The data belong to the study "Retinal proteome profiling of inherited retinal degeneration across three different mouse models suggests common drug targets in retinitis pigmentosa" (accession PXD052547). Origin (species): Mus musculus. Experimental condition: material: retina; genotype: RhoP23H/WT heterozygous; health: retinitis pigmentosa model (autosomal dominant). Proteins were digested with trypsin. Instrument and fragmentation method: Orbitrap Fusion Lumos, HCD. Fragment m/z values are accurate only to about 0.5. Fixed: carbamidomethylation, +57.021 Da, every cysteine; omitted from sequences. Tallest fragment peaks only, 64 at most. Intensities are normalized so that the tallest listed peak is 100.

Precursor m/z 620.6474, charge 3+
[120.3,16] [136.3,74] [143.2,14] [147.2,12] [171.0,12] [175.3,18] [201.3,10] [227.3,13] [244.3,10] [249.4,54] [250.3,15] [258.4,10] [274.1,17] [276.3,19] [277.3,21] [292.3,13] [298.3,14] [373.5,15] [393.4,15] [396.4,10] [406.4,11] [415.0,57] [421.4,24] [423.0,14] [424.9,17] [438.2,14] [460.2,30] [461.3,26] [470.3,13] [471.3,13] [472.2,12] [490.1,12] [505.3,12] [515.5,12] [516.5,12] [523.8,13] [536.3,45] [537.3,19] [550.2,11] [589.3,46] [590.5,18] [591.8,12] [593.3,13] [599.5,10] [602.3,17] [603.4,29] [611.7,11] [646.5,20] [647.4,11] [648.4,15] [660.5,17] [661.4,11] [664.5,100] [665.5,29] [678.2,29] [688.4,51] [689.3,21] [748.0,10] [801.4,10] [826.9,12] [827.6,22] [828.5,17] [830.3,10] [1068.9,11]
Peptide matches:
1. YITGDQLGALYQDFVR as its M+1 isotope: 0.55
2. YITGDQLGALYQ[Deamidated]DFVR: 0.30
Either deamidation, or the instrument picked a heavier isotope.
Protein's organism: Mus musculus; Measured neutral mass: 1858.920 Da (M+1 peak)
Peak identities for the first candidate: {"y5": 664.5, "Y immonium": 136.3, "a2": 249.4, "b11-H2O++": 589.3, "y4": 536.3, "b9++": 460.2, "y5 13C": 665.5, "y3": 421.4, "y6": 827.6, "b2": 277.3, "y5-H2O or y11-H2O++": 646.5, "y4 13C": 537.3, "y1": 175.3, "b8++": 424.9, "b6-H2O": 660.5, "F immonium": 120.3, "y10++": 591.8, "b5": 550.2}